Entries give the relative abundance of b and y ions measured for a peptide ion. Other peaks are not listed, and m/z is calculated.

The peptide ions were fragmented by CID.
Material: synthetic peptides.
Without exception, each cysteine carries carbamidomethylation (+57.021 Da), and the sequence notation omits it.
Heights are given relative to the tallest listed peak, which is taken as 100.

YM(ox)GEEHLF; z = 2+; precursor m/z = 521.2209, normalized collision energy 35
```
    166.086; 6 = y1
    279.170; 7 = y2
    311.106; 25 = b2
    368.127; 3 = b3
    382.139; 15 = b6²⁺
    416.229; 8 = y3
    438.681; 52 = b7²⁺
    439.689; 20 = y7²⁺
    497.170; 6 = b4
    545.272; 8 = y4
    626.213; 2 = b5
    674.314; 2 = y5
    731.336; 100 = y6
    763.272; 22 = b6
    876.356; 8 = b7
    878.371; 7 = y7
```

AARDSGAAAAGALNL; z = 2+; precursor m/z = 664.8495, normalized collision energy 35
```
    246.145; 27 = y2
    299.183; 5 = b3
    359.229; 21 = y3
    414.210; 8 = b4
    430.266; 7 = y4
    450.220; 19 = b11²⁺
    485.739; 73 = b12²⁺
    487.287; 35 = y5
    501.242; 5 = b5
    542.281; 47 = b13²⁺
    558.325; 61 = y6
    593.812; 4 = y13²⁺
    599.302; 68 = b14²⁺
    629.362; 59 = y7
    700.399; 60 = y8
    771.436; 100 = y9
    828.457; 5 = y10
    842.411; 100 = b10
    899.433; 24 = b11
    915.489; 3 = y11
    970.470; 84 = b12
    1030.516; 4 = y12
    1083.554; 92 = b13
```

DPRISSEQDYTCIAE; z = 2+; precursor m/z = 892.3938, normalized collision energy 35
```
    332.182; 1 = y3
    482.272; 2 = b4
    492.212; 6 = y4
    569.304; 2 = b5
    593.260; 7 = y5
    596.267; 1 = b10²⁺
    646.791; 3 = b11²⁺
    656.336; 2 = b6
    726.807; 20 = b12²⁺
    756.323; 6 = y6
    783.349; 81 = b13²⁺
    785.379; 6 = b7
    786.354; 3 = y13²⁺
    818.867; 100 = b14²⁺
    834.880; 17 = y14²⁺
    871.350; 5 = y7
    913.437; 11 = b8
    999.409; 5 = y8
    1028.464; 6 = b9
    1128.451; 2 = y9
    1191.528; 18 = b10
    1215.483; 4 = y10
    1292.575; 13 = b11
    1302.515; 4 = y11
    1452.606; 7 = b12
    1565.690; 5 = b13
```

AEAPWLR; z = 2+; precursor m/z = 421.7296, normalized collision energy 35
```
    175.119; 2 = y1
    201.087; 72 = b2
    272.124; 47 = b3
    286.171; 20 = y4²⁺
    288.203; 2 = y2
    321.690; 56 = y5²⁺
    369.177; 2 = b4
    386.211; 3 = y6²⁺
    474.282; 3 = y3
    555.256; 1 = b5
    571.335; 100 = y4
    642.372; 100 = y5
    668.340; 2 = b6
```

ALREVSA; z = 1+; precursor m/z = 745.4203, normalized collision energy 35
```
    341.230; 25 = b3
    470.272; 21 = b4
    561.299; 7 = y5
    569.341; 18 = b5
    656.373; 38 = b6
    674.383; 100 = y6
```

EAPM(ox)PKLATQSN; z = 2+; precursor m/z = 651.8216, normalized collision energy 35
```
    220.093; 2 = y2
    335.665; 1 = b6²⁺
    348.151; 6 = y3
    427.726; 5 = b8²⁺
    449.199; 6 = y4
    520.236; 9 = y5
    542.228; 10 = b5
    551.782; 100 = y10²⁺
    585.795; 17 = b11²⁺
    587.300; 8 = y11²⁺
    633.320; 64 = y6
    670.323; 10 = b6
    783.407; 3 = b7
    858.468; 26 = y8
    955.492; 4 = b9
    1005.503; 2 = y9
    1083.550; 9 = b10
    1170.582; 1 = b11
```

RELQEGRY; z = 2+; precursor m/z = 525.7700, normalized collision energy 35
```
    182.081; 7 = y1
    286.151; 6 = b2
    326.656; 2 = y5²⁺
    338.182; 2 = y2
    357.182; 2 = b6²⁺
    383.198; 1 = y6²⁺
    395.204; 78 = y3
    399.235; 9 = b3
    435.233; 100 = b7²⁺
    447.719; 1 = y7²⁺
    652.305; 6 = y5
    656.336; 85 = b5
    713.358; 11 = b6
    765.389; 15 = y6
    869.459; 3 = b7
    894.432; 13 = y7
```

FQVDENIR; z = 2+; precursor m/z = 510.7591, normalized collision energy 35
```
    175.119; 2 = y1
    276.134; 50 = b2
    375.203; 12 = b3
    402.246; 3 = y3
    437.225; 5 = y7²⁺
    490.230; 3 = b4
    531.289; 5 = y4
    646.315; 35 = y5
    745.384; 100 = y6
    846.399; 2 = b7
```

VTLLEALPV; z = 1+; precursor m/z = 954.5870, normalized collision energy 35
```
    399.260; 2 = y4
    627.371; 15 = b6
    641.387; 13 = y6
    740.455; 100 = b7
    837.508; 13 = b8
    855.519; 3 = y8
```

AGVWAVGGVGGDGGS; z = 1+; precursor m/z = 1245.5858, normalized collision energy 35
```
    414.214; 4 = b4
    449.163; 9 = y6
    485.251; 5 = b5
    548.231; 7 = y7
    584.319; 16 = b6
    605.253; 16 = y8
    641.341; 13 = b7
    662.274; 83 = y9
    698.362; 34 = b8
    761.342; 44 = y10
    797.430; 100 = b9
    832.380; 32 = y11
    854.452; 20 = b10
    911.473; 22 = b11
    1018.459; 40 = y12
    1026.500; 49 = b12
    1083.522; 22 = b13
    1117.527; 4 = y13
    1140.543; 56 = b14
    1174.549; 2 = y14
```

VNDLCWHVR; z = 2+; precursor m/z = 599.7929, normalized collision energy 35
```
    175.119; 10 = y1
    214.119; 12 = b2
    274.187; 30 = y2
    329.146; 42 = b3
    379.182; 6 = y5²⁺
    411.246; 43 = y3
    435.724; 27 = y6²⁺
    442.230; 10 = b4
    463.203; 2 = b7²⁺
    493.237; 55 = y7²⁺
    512.737; 4 = b8²⁺
    550.259; 66 = y8²⁺
    597.326; 1 = y4
    757.356; 100 = y5
    788.340; 6 = b6
    870.440; 43 = y6
    925.398; 32 = b7
    985.467; 53 = y7
    1024.467; 33 = b8
    1099.510; 5 = y8
```